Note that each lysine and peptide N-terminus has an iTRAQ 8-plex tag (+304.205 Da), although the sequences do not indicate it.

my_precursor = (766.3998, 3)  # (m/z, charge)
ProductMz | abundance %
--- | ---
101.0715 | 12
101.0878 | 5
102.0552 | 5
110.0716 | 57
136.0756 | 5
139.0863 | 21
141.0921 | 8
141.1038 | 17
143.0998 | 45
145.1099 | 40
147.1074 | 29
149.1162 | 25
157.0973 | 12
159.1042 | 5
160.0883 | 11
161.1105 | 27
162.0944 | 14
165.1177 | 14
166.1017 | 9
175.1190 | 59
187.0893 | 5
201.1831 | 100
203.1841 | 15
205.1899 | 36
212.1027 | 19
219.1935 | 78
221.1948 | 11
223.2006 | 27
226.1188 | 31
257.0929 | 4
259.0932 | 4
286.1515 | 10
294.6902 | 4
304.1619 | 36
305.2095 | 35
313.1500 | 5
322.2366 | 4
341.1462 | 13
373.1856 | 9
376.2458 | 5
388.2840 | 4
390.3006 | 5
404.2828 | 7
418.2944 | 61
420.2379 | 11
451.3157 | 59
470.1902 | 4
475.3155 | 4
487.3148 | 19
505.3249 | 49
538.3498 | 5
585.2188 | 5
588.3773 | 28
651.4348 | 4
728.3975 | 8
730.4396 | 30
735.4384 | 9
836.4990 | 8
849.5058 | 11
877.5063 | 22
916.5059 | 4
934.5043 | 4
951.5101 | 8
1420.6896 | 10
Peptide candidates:
#1 LSPQFPNEEDTFHK, 0.90
Mods: only the fixed ones
Chemical formula: C90[13C]14H157N25[15N]2O31
Calculated mass: 2296.1949 Da
Precursor error: -7.5 ppm
Bonds covered: 9 of 13
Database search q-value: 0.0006
Ions assigned: y1 at 451.32 | y2 at 588.38 | y2^2+ at 294.69 | y3 at 735.44 | y4 at 836.50 | y5 at 951.51 | y9 at 1420.69 | b1 at 418.29 | b2 at 505.32 | b4 at 730.44 | b5 at 877.51 | y5-NH3 at 934.50 | b2-H2O at 487.31 | a1 at 390.30 | a5 at 849.51 | internal SPQ at 313.15 | internal PNE at 341.15 | internal PQF at 373.19 | Q immonium at 101.07 | E immonium at 102.06 | H immonium at 110.07 | cleaved tag at 305.21

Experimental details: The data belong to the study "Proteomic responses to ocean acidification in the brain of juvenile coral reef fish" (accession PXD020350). Species sampled: Acanthochromis polyacanthus. The sample: material: whole brain; time: juvenile, 5 weeks old; extract: protein, tryptic peptides, SCX fractionated; mixed channels: control and elevated CO2 (short-term, long-term, inter-generational) for sensitive and tolerant parental phenotypes. Enzyme used for proteolysis: trypsin. Data were collected on Q Exactive HF.